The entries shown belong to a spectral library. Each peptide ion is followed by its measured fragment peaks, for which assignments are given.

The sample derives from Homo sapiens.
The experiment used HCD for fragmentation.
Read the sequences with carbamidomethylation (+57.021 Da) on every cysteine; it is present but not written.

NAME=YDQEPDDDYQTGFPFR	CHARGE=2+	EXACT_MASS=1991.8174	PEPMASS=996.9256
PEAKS
136.067  3
136.077  16 <imm(Y)>
146.590  2
147.500  3
165.767  3
175.120  7 <y1>
230.116  4 <int. QT>
236.356  4
240.100  5 <int. QE-H2O>
244.095  5 <int. DQ>
245.055  4
255.023  5
258.111  23 <int. QE>
271.423  4
279.100  8 <b2>
296.126  4
313.026  8
373.136  15 <int. DQE>
406.024  7
407.160  27 <b3>
419.243  55 <y3>
536.202  24 <b4>
566.315  7 <y4>
623.330  14 <y5>
630.926  5
724.380  17 <y6>
725.393  6
729.326  8 <y12++>
734.274  5
742.368  6
848.868  8 <y14-H2O++>
852.421  6
1015.501  22 <y8>
1181.860  5
1457.643  100 <y12>
1822.097  6
Match confidence: 0.99

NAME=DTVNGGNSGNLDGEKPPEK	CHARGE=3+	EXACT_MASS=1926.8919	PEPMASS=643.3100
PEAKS
113.744  4
144.066  11
144.428  7
147.114  7 <y1>
149.107  6
155.918  6
158.091  6
189.088  34 <a2>
199.073  30 <b2-H2O>
217.083  56 <b2>
270.149  8
274.751  6
294.952  9
298.142  37 <b3-H2O>
308.974  35
470.262  100 <y4>
592.306  10 <y11++>
598.361  14 <y5>
749.861  42 <y15++>
784.424  20 <y7>
798.380  16 <y16-NH3++>
799.366  11
806.885  54 <y16++>
899.452  35 <y8>
1312.879  11
1447.827  11
1918.504  14
Match confidence: 0.99